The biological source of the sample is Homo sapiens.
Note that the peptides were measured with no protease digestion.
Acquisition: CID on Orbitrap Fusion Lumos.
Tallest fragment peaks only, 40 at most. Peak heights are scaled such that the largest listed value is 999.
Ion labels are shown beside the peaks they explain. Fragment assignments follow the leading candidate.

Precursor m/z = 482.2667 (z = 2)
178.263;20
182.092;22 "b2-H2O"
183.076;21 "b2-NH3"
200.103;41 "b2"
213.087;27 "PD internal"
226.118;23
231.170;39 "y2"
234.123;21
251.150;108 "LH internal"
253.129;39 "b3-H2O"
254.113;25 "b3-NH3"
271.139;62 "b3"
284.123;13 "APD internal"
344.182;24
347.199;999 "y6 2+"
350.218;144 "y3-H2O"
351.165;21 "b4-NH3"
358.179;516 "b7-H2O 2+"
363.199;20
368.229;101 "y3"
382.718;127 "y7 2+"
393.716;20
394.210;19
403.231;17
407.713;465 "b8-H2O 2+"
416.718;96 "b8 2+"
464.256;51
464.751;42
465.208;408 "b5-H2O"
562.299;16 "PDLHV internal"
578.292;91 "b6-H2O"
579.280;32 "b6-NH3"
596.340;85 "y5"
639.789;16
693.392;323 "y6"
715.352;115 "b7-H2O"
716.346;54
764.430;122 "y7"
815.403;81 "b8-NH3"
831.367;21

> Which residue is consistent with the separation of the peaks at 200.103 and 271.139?
A residue mass of 71.037, that of alanine (A), matches the observed gap of 71.036.

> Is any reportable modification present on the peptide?
None to report.

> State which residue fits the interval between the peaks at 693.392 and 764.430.
The match is alanine (A): gap 71.038, residue mass 71.037.

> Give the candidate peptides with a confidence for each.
{"QAAPDLHVL": "confident, 99%"}

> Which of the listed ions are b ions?
b2, b3 and b8.

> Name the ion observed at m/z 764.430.
The peak at m/z 764.430 belongs to y7, i.e. the last 7 residues (APDLHVL), charge 1+.